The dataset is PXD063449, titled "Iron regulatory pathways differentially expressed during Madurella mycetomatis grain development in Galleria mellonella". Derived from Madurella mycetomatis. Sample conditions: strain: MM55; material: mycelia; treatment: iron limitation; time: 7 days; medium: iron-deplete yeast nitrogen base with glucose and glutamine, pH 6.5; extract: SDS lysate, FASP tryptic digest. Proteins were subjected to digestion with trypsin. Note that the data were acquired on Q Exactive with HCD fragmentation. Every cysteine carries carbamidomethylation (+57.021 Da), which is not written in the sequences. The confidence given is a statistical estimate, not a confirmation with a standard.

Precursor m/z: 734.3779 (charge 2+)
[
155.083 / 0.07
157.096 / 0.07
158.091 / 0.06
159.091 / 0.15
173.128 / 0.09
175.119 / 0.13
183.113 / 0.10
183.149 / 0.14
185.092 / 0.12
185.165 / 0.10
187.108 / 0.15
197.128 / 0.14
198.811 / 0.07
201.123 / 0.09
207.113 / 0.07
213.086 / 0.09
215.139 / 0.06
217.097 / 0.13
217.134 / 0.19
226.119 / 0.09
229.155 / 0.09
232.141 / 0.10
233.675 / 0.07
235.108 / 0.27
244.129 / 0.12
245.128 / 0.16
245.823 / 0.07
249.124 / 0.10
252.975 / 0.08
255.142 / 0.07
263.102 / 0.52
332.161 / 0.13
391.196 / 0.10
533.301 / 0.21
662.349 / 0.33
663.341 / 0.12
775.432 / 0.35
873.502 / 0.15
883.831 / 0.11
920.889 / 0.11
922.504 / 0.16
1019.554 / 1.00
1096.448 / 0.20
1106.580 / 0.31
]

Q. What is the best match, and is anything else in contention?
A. FDVSPFLETSLGR (very high, 99%)

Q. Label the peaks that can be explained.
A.
int(SP-CO)	157.096
y(1)-NH3	158.091
int(SL-CO)	173.128
y(1)	175.119
int(SL-H2O)	183.113
int(SP)	185.092
int(VS)	187.108
int(SL)	201.123
int(PF-CO)	217.134
y(2)	232.141
a(2)	235.108
int(PF)	245.128
b(2)	263.102
int(SPF)	332.161
y(5)	533.301
y(6)	662.349
y(7)	775.432
y(8)	922.504
y(9)	1019.554
y(10)	1106.580